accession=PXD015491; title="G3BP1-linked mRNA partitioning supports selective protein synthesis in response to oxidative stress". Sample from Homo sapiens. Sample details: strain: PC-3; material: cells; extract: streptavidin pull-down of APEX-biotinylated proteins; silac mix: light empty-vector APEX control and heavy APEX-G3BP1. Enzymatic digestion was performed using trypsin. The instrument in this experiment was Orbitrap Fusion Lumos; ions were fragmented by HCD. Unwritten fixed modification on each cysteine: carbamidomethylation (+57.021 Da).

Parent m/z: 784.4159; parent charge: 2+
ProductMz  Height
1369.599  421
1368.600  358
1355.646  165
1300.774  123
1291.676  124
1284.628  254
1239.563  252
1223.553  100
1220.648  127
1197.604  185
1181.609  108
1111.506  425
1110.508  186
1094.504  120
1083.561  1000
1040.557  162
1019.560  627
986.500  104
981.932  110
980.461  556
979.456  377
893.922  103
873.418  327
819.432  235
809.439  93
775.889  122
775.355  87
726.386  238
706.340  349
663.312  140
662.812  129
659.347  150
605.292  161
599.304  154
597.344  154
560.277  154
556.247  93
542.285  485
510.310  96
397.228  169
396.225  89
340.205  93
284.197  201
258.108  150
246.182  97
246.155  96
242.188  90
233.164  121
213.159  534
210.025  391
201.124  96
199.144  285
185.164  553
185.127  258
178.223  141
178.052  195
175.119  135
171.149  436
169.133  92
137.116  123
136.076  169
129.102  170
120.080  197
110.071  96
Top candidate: VLASNPIM(ox)ESIGNAK(+8)
Confidence in the match: near certain
Other contenders: none found
Calculated mass: 1566.8167 Da | Mass error: +0.4 ppm | Protein match: Unconventional myosin-Va (MYO5A, Q9Y4I1) | Residues: 196-210 | Neutral mass: 1566.817 Da
Fragment assignments: y_3+ = 340.205, y_4+ = 397.228, y_5+ = 510.310, y_6+ = 597.344, y_7+ = 726.386, y_8+ = 873.418, y_9+ = 986.500, y_10+ = 1083.561, y_10++ = 542.285, y_11+ = 1197.604, y_11++ = 599.304, y_12+ = 1284.628, y_13+ = 1355.646, b_2+ = 213.159, b_3+ = 284.197, y_1-H2O+ = 137.116, y_10-CH4SO+ = 1019.560, y_13-CH4SO+ = 1291.676, a_2+ = 185.164, precursor-NH3++ = 775.889